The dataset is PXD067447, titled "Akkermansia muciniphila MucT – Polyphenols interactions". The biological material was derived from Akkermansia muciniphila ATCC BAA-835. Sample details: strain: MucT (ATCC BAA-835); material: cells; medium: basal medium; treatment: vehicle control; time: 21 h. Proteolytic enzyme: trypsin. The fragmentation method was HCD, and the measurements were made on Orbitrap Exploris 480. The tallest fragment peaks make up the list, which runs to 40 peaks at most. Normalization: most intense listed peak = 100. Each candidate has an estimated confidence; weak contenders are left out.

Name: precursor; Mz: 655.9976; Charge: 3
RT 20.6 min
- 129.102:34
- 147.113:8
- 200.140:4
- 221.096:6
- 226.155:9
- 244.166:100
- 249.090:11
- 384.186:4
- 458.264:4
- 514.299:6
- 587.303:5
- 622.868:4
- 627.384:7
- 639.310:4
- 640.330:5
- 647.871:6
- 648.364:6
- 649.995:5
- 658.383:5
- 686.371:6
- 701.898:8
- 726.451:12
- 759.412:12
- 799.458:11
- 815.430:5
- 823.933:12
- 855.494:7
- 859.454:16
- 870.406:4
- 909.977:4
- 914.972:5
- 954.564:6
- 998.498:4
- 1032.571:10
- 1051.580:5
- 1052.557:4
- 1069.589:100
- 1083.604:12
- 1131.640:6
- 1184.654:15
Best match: M(+15.99)TAEDSALVNEVKDKTAK
Est. probability: 0.99
Modified residues: oxidation on M1 | Elemental formula: C81H140N22O32S | Share of listed intensity explained: 29% | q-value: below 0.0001 | Species: Akkermansia muciniphila | Observed mass: 1964.971 Da | Residues the ladder does not order: N10-A17
Fragment annotation: 129.10 (y1-H2O), 147.11 (y1), 200.14 (y2-H2O), 221.10 (a2), 249.09 (b2), 622.87 (y11++), 650.00 (precursor-H2O+++), 658.38 (y12++), 701.90 (y13++), 759.41 (y14++), 823.93 (y15++), 859.45 (y16++), 909.98 (y17++), 1032.57 (y9), 1131.64 (y10)
Probably mixed in: KTGNILVEVDPK (2+, m/z 656.88): 244.17 (y2), 458.26 (y4), 514.30 (b5), 587.30 (y5), 627.38 (b6), 686.37 (y6), 726.45 (b7), 799.46 (y7), 855.49 (b8), 954.56 (b9), 1069.59 (b10), 1083.60 (y10), 1184.65 (y11)